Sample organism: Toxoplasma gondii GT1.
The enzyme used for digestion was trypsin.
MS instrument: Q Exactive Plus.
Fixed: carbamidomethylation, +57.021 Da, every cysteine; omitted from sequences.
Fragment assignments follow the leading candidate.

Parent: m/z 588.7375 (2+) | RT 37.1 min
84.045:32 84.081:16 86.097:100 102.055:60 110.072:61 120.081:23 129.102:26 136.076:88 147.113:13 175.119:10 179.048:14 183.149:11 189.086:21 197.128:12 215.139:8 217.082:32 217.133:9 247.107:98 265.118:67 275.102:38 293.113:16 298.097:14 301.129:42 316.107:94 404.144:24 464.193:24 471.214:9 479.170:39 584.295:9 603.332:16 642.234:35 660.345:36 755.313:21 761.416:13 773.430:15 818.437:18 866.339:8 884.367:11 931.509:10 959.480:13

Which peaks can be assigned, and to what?
immonium E-H2O 84.05
immonium L/I 86.10
a1 102.06
immonium H 110.07
immonium Y 136.08
y1 179.05
a2 265.12
b2-H2O 275.10
b2 293.11
y2-H2O 298.10
internal-YH 301.13
y2 316.11
b3-H2O 404.14
internal-YYH 464.19
y3 479.17
y4 642.23
y5 755.31
y6 884.37

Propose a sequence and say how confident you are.
* EYELYYHC, probability 99%

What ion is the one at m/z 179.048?
It is y1 at m/z 179.048: the last residue (C), charge 1+.

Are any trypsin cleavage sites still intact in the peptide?
No missed cleavages.

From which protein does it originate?
Lengsin (TGGT1_273490, S7WJT1), residues 472 to 479.